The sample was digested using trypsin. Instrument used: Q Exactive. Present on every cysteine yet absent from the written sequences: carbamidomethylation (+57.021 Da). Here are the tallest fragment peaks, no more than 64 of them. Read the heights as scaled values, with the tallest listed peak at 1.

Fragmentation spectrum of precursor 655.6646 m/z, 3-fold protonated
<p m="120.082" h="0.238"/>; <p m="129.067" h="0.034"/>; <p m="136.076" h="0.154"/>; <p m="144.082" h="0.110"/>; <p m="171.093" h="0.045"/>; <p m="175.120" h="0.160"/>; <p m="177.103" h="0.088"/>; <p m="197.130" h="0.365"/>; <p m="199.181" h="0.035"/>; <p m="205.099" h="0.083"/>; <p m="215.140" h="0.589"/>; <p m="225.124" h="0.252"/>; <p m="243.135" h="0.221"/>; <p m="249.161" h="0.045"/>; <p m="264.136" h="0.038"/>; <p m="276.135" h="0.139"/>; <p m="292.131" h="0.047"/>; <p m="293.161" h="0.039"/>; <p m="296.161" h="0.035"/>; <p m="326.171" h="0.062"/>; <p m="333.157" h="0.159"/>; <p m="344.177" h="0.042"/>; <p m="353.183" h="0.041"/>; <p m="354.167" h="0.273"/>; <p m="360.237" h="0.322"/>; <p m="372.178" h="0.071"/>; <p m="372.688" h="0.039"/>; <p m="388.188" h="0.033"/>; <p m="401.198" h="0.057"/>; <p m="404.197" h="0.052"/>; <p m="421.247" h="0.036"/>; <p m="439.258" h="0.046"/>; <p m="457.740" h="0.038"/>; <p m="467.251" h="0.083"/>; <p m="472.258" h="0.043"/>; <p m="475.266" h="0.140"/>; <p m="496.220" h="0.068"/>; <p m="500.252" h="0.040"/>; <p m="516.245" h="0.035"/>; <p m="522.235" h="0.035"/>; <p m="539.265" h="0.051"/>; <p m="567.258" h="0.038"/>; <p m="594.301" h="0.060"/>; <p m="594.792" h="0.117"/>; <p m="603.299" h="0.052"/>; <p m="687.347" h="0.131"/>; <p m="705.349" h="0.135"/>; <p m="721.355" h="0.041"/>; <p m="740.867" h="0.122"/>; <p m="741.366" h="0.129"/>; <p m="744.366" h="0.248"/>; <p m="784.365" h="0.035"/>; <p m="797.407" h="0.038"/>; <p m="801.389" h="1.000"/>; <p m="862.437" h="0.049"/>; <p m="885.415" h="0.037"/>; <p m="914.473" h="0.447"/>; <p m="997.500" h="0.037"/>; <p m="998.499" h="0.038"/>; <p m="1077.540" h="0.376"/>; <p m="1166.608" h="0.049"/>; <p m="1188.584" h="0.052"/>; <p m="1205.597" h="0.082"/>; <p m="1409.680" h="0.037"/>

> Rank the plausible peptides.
{"ELELAGFQYLGGPDDGKR": 0.99}

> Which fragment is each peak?
175.12 -> y1, 360.24 -> y3, 475.27 -> y4, 687.35 -> y6, 344.18 -> y6^2, 744.37 -> y7, 372.69 -> y7^2, 801.39 -> y8, 401.20 -> y8^2, 914.47 -> y9, 457.74 -> y9^2, 1077.54 -> y10, 1205.60 -> y11, 603.30 -> y11^2, 1409.68 -> y13, 705.35 -> y13^2, 740.87 -> y14^2, 797.41 -> y15^2, 243.14 -> b2, 372.18 -> b3, 784.37 -> y8-NH3, 594.30 -> y11-H2O^2, 594.79 -> y11-NH3^2, 225.12 -> b2-H2O, 354.17 -> b3-H2O, 467.25 -> b4-H2O, 215.14 -> a2, 129.07 -> internal-AG, 177.10 -> internal-GF-CO, 205.10 -> internal-GF, 264.14 -> internal-QY-CO, 276.14 -> internal-FQ, 292.13 -> internal-QY, 333.16 -> internal-GFQ, 404.20 -> internal-AGFQ, 496.22 -> internal-GFQY, 120.08 -> imm(F), 136.08 -> imm(Y), 741.37 -> y14^2 M+1

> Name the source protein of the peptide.
Phosphoglycolate phosphatase 1B, chloroplastic (PGLP1B, P0DKC4), residues 177 to 194; the same sequence is also encoded elsewhere (other genes: 1).

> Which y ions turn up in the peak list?
y1, y3, y4, y6, y7, y8, y9, y10, y11, y13, y14 and y15.

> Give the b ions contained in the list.
b2 and b3.

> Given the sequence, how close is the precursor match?
Theoretical m/z = 655.6619, thus error = +4.1 ppm.